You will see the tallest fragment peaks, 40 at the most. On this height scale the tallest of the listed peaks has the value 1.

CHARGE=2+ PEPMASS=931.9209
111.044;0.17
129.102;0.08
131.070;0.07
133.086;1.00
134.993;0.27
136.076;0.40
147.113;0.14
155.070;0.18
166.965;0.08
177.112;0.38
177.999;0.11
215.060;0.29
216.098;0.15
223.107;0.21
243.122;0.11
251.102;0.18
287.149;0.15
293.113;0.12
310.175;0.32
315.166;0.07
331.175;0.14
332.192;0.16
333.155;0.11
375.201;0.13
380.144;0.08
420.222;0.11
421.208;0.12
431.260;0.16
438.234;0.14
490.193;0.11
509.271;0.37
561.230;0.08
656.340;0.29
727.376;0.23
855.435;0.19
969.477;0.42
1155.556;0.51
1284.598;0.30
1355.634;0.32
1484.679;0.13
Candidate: GASYEAEWNQAFAQYK
Assignment confidence: very strong, 99%
Molecular formula: C85H115N21O27
Monoisotopic mass: 1861.8271 Da
Error: +0.1 ppm
Matched intensity: 58%
Backbone bonds with an ion: 13 of 15
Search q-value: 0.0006
From protein: Transketolase (tktA, P73282)
Location: 308-323
Stretches of unproven order: G1-S3
Fragment ions:
111.044;0.17 = ?
129.102;0.08 = y1-H2O
131.070;0.07 = ?
133.086;1.00 = ?
134.993;0.27 = ?
136.076;0.40 = imm. Y
147.113;0.14 = y1
155.070;0.18 = ?
166.965;0.08 = ?
177.112;0.38 = ?
177.999;0.11 = ?
215.060;0.29 = ?
216.098;0.15 = b3
223.107;0.21 = internal SY-CO
243.122;0.11 = ?
251.102;0.18 = internal SY
287.149;0.15 = ?
293.113;0.12 = internal YE
310.175;0.32 = y2
315.166;0.07 = ?
331.175;0.14 = ?
332.192;0.16 = ?
333.155;0.11 = ?
375.201;0.13 = ?
380.144;0.08 = internal SYE
420.222;0.11 = y3-H2O
421.208;0.12 = y3-NH3
431.260;0.16 = ?
438.234;0.14 = y3
490.193;0.11 = b5-H2O
509.271;0.37 = y4
561.230;0.08 = b6-H2O
656.340;0.29 = y5
727.376;0.23 = y6
855.435;0.19 = y7
969.477;0.42 = y8
1155.556;0.51 = y9
1284.598;0.30 = y10
1355.634;0.32 = y11
1484.679;0.13 = y12

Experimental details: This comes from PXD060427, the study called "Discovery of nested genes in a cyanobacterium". The sample was prepared from Synechocystis sp. PCC 6803. Sample details: strain: PCC 6803; material: cells; genotype: wild type with plasmid pVZ322S expressing Slr1079-3xFLAG; treatment: bait: Slr1079-3xFLAG; time: 24 h after rhamnose induction; medium: CD medium (high-density cultivation); extract: anti-FLAG co-immunoprecipitation eluate. Proteins were proteolysed with trypsin. The experiment used Q Exactive HF as its mass spectrometer. Note that fragments of known charge are reported as if singly charged.